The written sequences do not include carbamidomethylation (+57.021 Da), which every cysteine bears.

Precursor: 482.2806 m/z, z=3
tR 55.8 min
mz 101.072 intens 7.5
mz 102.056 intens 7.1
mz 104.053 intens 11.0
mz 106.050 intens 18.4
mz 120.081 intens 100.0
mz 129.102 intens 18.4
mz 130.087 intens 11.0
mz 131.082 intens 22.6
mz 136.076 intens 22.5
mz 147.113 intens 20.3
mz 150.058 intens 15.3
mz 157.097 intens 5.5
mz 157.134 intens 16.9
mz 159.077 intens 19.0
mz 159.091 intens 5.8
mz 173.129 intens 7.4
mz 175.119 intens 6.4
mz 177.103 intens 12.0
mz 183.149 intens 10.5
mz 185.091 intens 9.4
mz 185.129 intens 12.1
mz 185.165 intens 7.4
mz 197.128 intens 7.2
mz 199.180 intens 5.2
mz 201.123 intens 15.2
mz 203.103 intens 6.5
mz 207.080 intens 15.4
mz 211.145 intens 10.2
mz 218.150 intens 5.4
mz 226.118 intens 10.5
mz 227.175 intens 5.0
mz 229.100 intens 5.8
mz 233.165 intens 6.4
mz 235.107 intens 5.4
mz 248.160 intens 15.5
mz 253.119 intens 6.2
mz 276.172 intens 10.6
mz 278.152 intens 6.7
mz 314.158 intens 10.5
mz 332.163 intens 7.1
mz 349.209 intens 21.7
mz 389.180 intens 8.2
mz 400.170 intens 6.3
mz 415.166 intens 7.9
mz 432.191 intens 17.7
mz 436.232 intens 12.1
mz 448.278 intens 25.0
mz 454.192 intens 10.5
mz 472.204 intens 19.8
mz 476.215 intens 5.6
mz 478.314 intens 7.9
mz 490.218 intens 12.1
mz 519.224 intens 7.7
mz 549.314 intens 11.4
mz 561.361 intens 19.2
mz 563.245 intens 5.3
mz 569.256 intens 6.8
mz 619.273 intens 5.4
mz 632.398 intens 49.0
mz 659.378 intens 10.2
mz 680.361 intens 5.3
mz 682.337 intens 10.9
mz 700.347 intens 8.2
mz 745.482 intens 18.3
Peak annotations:
  147.113 y1
  248.160 y2
  349.209 y3
  448.278 y4
  561.361 y5
  632.398 y6
  745.482 y7
  478.314 y9++
  159.077 b2
  490.218 b5
  700.347 b7
  129.102 y1-H2O
  130.087 y1-NH3
  472.204 b5-H2O
  569.256 b6-H2O
  682.337 b7-H2O
  131.082 a2
  102.056 immonium E
Ranking:
1. SAETTPLIAIVTTK | secure, 99%
PTMs: none | Formula: C64H113N15O22 | Mass error: +1.0 ppm | Matched intensity: 38% | Bond coverage: 9 of 13 | Observed mass: 1443.820 Da | Order not shown by the fragments: S1-A2, E3-T5, P6-L7

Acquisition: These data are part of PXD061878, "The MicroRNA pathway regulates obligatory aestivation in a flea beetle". Biological source: Psylliodes chrysocephalus. Sample conditions: material: whole body, adult females (pool of 4). The peptides result from digestion with trypsin. The measurements used Q Exactive as the mass spectrometer and HCD for fragmentation.